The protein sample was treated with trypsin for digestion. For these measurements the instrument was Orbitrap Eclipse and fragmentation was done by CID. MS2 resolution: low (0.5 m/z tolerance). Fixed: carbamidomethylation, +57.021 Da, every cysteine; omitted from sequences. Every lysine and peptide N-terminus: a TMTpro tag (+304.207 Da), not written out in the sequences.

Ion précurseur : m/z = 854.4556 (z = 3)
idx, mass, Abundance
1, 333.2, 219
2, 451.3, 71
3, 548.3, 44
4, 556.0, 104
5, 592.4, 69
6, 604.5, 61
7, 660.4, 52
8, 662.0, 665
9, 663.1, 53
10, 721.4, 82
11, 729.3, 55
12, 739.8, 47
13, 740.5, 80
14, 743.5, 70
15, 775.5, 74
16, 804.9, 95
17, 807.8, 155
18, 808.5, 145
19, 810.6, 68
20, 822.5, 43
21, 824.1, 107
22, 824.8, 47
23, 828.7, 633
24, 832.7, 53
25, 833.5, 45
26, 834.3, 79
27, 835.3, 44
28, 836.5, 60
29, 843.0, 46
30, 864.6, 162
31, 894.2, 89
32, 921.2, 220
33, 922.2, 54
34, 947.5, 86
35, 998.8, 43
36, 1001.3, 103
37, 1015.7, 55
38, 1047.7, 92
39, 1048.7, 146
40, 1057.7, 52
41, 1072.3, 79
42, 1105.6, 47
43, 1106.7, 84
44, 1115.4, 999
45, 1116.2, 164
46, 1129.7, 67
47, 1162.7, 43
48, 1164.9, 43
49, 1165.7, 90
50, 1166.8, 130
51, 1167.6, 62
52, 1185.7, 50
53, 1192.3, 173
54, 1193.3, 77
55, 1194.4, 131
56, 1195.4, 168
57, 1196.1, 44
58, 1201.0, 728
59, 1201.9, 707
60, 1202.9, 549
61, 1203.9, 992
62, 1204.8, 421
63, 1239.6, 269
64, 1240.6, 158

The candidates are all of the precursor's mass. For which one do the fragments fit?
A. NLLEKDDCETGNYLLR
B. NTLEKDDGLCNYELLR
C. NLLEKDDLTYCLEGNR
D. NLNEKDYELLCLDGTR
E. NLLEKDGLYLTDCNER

Answer: D
Matched ions (b and y): 6 for A, 3 for B, 6 for C, 19 for D and 7 for E.

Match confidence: 99%
Fragment matches: 333.2 -> y3, 721.4 -> y6, 834.3 -> y7, 947.5 -> y8, 1239.6 -> y10, 894.2 -> y12^2+, 1015.7 -> y14^2+, 1072.3 -> y15^2+, 775.5 -> b4, 604.5 -> b5^2+, 662.0 -> b6^2+, 743.5 -> b7^2+, 807.8 -> b8^2+, 864.6 -> b9^2+, 921.2 -> b10^2+, 1001.3 -> b11^2+, 1057.7 -> b12^2+, 1115.4 -> b13^2+, 1194.4 -> b15^2+, 1048.7 -> b12-18^2+, 835.3 -> y7 iso1, 1240.6 -> y10 iso1